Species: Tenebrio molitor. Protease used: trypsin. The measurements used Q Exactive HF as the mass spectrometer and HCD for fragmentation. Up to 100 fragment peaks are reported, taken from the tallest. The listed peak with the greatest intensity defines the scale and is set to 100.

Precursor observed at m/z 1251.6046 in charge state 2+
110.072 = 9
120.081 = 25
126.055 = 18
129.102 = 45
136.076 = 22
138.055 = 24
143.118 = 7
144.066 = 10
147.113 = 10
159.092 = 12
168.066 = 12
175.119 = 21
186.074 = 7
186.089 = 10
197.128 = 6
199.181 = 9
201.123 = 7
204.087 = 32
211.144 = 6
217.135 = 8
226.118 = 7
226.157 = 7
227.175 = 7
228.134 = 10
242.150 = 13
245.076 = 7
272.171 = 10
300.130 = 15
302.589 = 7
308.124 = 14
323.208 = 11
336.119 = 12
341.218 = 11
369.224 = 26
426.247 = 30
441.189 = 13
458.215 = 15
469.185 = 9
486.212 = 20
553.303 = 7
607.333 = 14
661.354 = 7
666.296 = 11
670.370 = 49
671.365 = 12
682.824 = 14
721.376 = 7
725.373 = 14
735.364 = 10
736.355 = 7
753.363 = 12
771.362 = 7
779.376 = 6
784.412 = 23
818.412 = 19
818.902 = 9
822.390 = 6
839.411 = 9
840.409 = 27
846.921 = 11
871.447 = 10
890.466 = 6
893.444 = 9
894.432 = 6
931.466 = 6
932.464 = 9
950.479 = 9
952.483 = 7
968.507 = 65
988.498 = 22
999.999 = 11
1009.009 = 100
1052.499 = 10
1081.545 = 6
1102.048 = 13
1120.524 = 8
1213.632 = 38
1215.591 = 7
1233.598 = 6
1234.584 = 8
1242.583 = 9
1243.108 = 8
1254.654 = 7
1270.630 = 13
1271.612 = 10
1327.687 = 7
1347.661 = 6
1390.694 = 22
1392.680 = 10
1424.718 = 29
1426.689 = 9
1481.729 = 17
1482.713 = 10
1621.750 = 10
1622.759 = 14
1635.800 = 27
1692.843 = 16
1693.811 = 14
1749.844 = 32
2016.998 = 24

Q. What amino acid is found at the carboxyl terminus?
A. Arginine, written R.

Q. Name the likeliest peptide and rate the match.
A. {"GGGQWPGLGGPGGPGGPQGFNPFGPPR": 0.99}

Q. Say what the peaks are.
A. 120.08 [imm(F)], 159.09 [imm(W)], 175.12 [y1], 186.09 [internal GQ], 226.12 [internal PQ], 228.13 [internal GLG], 272.17 [y2], 300.13 [b4], 369.22 [y3], 426.25 [y4], 458.22 [a5], 469.19 [b5-17], 486.21 [b5], 670.37 [y6], 725.37 [a8], 735.36 [b8-18], 736.36 [b8-17], 753.36 [b8], 784.41 [y7], 818.41 [y17^2+], 846.92 [y18^2+], 931.47 [y8], 988.50 [y9], 1009.01 [y22^2+], 1102.05 [y23^2+], 1213.63 [y11], 1242.58 [precursor-18^2+], 1243.11 [precursor-17^2+], 1270.63 [y12], 1271.61 [b16-18], 1424.72 [y14], 1481.73 [y15], 1635.80 [y17], 1692.84 [y18], 1749.84 [y19], 2017.00 [y22]

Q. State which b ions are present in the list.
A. b4, b5 and b8.

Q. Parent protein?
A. CBM39 domain-containing protein (GEV33_007733, A0A8J6HK39), residues 162 to 188.

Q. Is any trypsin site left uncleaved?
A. Count: 0.